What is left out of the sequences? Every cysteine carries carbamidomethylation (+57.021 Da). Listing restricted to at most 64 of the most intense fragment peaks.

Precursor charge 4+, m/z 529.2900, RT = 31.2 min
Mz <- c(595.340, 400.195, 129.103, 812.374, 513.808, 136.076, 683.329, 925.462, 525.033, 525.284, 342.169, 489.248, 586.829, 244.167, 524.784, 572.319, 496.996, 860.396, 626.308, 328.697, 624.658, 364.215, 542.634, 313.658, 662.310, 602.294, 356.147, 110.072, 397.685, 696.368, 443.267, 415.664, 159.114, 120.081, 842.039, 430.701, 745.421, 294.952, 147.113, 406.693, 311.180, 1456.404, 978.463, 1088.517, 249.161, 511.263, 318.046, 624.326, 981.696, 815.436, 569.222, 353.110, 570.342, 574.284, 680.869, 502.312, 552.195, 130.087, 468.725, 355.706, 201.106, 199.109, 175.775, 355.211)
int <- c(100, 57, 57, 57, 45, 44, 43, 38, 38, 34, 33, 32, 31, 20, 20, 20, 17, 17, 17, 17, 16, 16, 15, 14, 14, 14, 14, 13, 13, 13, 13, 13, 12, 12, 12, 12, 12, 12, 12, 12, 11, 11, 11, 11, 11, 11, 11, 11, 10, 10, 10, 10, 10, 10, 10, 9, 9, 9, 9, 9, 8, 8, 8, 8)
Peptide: QRDKKASVLYIEGHMNPK
Estimated probability: 99%
Next best: nothing close
Molecular formula: C92H152N28O27S
Monoisotopic mass: 2113.1102 Da
Backbone bonds with an ion: 11 of 17
Species: Homo sapiens
Measured neutral mass: 2113.131 Da
Residues whose order the peaks leave open: Q1-D3, S7-L9, M15-N16
Explained peaks: y1 147.113; y2 244.167; y4 489.248; y5 626.308; y5 2+ 313.658; y6 683.329; y6 2+ 342.169; y7 812.374; y7 2+ 406.693; y8 925.462; y9 1088.517; y15 3+ 572.319; b3 400.195; b5 2+ 328.697; b6 2+ 364.215; b9 2+ 513.808; b10 2+ 595.340; b14 3+ 542.634; b16 3+ 624.326; y1-H2O 129.103; y1-NH3 130.087; y7-H2O 2+ 397.685; b4-NH3 511.263; b6-H2O 2+ 355.211; b6-NH3 2+ 355.706; b10-NH3 2+ 586.829; parent-H2O 4+ 524.784; parent-NH3 4+ 525.033; immonium H 110.072; immonium Y 136.076; parent-NH3 4+ isotope 525.284; b16 3+ isotope 624.658

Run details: The sample was taken from Homo sapiens. The peptides come from proteins digested with trypsin. Ions fragmented via HCD.